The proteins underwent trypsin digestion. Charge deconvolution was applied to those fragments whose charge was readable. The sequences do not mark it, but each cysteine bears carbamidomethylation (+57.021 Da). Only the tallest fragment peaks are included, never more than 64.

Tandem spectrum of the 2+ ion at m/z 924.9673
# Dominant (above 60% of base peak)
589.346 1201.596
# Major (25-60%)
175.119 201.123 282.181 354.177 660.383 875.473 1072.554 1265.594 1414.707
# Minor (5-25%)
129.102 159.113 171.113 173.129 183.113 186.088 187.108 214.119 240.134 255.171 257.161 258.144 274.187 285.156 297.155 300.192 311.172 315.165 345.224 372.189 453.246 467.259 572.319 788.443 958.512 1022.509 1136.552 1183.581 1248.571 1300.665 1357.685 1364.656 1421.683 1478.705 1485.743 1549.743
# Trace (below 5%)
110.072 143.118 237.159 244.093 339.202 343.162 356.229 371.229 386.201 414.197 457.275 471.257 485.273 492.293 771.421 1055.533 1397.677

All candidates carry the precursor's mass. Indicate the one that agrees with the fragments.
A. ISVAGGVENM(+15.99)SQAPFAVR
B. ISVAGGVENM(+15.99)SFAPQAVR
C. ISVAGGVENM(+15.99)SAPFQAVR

A, sequence ISVAGGVENM(+15.99)SQAPFAVR.

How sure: confident, 99%
Peak identities: y1+ 175.119, y2+ 274.187, y3+ 345.224, y4+ 492.293, y5+ 589.346, y6+ 660.383, y7+ 788.443, y8+ 875.473, y9+ 1022.509, y10+ 1136.552, y11+ 1265.594, y12+ 1364.656, y13+ 1421.683, y14+ 1478.705, y15+ 1549.743, b2+ 201.123, b3+ 300.192, b4+ 371.229, b6+ 485.273, y2-NH3+ 257.161, y5-NH3+ 572.319, y7-NH3+ 771.421, y9-CH4SO+ 958.512, y10-CH4SO+ 1072.554, y11-CH4SO+ 1201.596, y11-NH3+ 1248.571, y12-CH4SO+ 1300.665, y13-CH4SO+ 1357.685, y14-CH4SO+ 1414.707, y15-CH4SO+ 1485.743, b2-H2O+ 183.113, b3-H2O+ 282.181, b6-H2O+ 467.259, a2+ 173.129, a6+ 457.275, internal VA-CO 143.118, internal SV-CO 159.113, internal VA 171.113, internal AGG 186.088, internal SV 187.108, internal GGV 214.119, internal SVA-H2O 240.134, internal EN 244.093, internal SVA 258.144, internal VAGG 285.156, internal QAP 297.155, internal SVAG 315.165, internal VEN 343.162